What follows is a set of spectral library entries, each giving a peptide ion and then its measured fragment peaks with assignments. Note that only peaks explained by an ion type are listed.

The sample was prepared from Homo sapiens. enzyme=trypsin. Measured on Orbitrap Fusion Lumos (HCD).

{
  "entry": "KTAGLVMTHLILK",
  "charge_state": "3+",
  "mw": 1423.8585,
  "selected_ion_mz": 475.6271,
  "mzs": [129.102,130.086,147.112,242.149,260.196,373.279,454.266,469.621,470.262,471.293,518.286,526.802,570.365,598.358,623.426,648.879,724.470,855.515,954.581],
  "intensities": [100,37,40,17,26,22,21,18,46,28,19,28,28,18,28,18,36,28,20],
  "ann": ["y1-H2O","y1-NH3","y1","internal AGL","y2","y3","b5-NH3","precursor-H2O(3+)","b9(2+)","b5","b10-NH3(2+)","b10(2+)","b6","y11(2+)","y5","y12(2+)","y6","y7","y8"]
}
Posterior probability: 0.99